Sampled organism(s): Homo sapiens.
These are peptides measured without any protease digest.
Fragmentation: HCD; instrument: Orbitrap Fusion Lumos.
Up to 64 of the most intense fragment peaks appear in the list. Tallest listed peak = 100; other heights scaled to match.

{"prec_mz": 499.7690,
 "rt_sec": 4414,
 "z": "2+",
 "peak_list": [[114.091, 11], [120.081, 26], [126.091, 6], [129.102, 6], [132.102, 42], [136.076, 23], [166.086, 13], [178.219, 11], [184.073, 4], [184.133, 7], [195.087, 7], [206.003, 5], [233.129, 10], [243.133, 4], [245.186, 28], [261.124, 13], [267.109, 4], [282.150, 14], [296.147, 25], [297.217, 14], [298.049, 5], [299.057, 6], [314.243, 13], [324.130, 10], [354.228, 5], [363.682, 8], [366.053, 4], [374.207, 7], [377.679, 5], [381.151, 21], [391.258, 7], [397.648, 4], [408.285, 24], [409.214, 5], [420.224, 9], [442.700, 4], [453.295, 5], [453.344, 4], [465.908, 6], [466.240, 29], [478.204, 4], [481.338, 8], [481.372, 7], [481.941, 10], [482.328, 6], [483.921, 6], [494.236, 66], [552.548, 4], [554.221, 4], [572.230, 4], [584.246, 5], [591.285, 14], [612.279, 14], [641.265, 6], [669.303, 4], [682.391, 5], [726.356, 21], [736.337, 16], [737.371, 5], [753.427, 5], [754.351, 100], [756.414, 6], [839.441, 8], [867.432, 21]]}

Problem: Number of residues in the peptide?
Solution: Peptide length = 9 residues.

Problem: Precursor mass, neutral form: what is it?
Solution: 997.523 Da, found by subtracting 1.00728 from the m/z and multiplying the difference by 2.

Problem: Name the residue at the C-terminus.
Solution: That is leucine or isoleucine (L/I).

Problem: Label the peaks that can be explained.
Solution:
ion	m/z
b7	754.351
b5	494.236
y1	132.102
a5	466.240
y2	245.186
b6++	296.147
imm. Y	136.076
b8	867.432
b4	381.151
a7	726.356
b7-H2O	736.337
b6	591.285
PY internal	261.124
y1-H2O	114.091
PY-CO internal	233.129
b3	324.130
a8	839.441
b2	195.087
IPY internal	374.207
b7++	377.679
HE internal	267.109

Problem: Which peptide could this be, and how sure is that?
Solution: GHEGIPYLI
Conf.: very high

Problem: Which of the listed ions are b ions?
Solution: b2, b3, b4, b5, b6, b7 and b8.

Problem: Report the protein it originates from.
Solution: 17-beta-hydroxysteroid dehydrogenase 13 (HSD17B13, Q7Z5P4), residues 175 to 183.